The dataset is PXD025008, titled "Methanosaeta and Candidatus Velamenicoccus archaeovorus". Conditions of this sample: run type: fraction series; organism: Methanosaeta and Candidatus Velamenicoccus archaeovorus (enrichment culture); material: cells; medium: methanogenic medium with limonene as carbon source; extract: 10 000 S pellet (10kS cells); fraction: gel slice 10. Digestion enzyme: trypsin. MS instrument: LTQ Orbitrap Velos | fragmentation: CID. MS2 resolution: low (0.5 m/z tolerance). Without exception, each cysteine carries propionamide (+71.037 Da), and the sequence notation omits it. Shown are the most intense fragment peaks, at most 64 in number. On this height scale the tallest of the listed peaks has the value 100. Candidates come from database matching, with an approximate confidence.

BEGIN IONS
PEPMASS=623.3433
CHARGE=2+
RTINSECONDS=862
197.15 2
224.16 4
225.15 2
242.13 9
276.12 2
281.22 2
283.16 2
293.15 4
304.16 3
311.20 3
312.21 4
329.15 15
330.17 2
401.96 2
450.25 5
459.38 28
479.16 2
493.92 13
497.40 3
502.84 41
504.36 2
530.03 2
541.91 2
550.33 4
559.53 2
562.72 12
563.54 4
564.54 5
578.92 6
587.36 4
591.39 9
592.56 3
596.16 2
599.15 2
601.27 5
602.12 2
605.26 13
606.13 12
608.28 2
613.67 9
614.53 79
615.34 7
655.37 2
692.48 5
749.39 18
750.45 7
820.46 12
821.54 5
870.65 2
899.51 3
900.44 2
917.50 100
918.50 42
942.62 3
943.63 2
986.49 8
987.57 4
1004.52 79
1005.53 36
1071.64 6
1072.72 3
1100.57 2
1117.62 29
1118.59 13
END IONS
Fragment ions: y2 = 304.16 | y4 = 504.36 | y5 = 591.39 | y6 = 692.48 | y7 = 749.39 | y8 = 820.46 | y9 = 917.50 | y9++ = 459.38 | y10 = 1004.52 | y10++ = 502.84 | y11 = 1117.62 | y11++ = 559.53 | b2 = 242.13 | b3 = 329.15 | b5 = 497.40 | b7 = 655.37 | b10 = 942.62 | b11 = 1071.64 | y9-H2O = 899.51 | y10-H2O = 986.49 | y10-H2O++ = 493.92 | b2-H2O = 224.16 | b3-H2O = 311.20 | b3-NH3 = 312.21 | p-H2O++ = 614.53 | y5 iso1 = 592.56 | y7 iso1 = 750.45 | y8 iso1 = 821.54 | y9 iso1 = 918.50 | b10 iso1 = 943.63 | y10 iso1 = 1005.53 | b11 iso1 = 1072.72 | y11 iso1 = 1118.59
Peptide call: KLSPAGTSTVER
Assignment confidence: 99%
Lower-ranked matches: none
PTMs: none
Theoretical neutral mass: 1244.6725 Da
Error: -0.3 ppm
Matched intensity: 82%
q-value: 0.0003
Residues whose order the peaks leave open: T9-V10